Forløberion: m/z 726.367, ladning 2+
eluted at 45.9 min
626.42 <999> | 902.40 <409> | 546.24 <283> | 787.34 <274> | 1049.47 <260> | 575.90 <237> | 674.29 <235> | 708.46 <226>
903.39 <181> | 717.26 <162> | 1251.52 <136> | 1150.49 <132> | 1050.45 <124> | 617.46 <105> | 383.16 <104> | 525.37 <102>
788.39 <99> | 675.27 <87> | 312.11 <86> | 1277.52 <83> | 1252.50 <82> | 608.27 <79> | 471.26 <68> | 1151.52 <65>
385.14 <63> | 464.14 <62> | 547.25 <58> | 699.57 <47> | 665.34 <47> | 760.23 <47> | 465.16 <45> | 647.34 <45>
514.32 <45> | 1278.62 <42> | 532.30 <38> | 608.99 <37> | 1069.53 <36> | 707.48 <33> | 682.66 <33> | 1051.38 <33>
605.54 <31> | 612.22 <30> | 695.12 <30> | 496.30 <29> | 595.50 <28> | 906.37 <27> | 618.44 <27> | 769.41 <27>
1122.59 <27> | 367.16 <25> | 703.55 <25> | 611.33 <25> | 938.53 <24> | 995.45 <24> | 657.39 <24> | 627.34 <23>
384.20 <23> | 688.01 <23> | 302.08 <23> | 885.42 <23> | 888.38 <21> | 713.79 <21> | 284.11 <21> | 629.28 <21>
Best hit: SITTFDLQYAHR - 0.99
Mods: none
Elemental formula: C65H98N18O20
Share of listed intensity explained: 81%
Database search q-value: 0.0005
Measured neutral mass: 1450.719 Da
Fragment matches:
* 284.11 = b3-H2O
* 302.08 = b3
* 312.11 = y2
* 383.16 = y3
* 384.20 = y3 M+1
* 385.14 = b4-H2O
* 525.37 = y8(2+)
* 532.30 = b5-H2O
* 546.24 = y4
* 547.25 = y4 M+1
* 575.90 = y9(2+)
* 617.46 = y10-H2O(2+)
* 626.42 = y10(2+)
* 647.34 = b6-H2O
* 665.34 = b6
* 674.29 = y5
* 675.27 = y5 M+1
* 717.26 = prec-H2O(2+)
* 760.23 = b7-H2O
* 787.34 = y6
* 788.39 = y6 M+1
* 885.42 = y7-NH3
* 888.38 = b8-H2O
* 902.40 = y7
* 903.39 = y7 M+1
* 906.37 = b8
* 1049.47 = y8
* 1050.45 = y8 M+1
* 1069.53 = b9
* 1122.59 = b10-H2O
* 1150.49 = y9
* 1151.52 = y9 M+1
* 1251.52 = y10
* 1252.50 = y10 M+1
* 1277.52 = b11
* 1278.62 = b11 M+1

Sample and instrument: Digested with trypsin. The spectra come from LTQ Orbitrap Velos, and fragmentation was by CID. Fragment masses are of low resolution, good to about 0.5 m/z.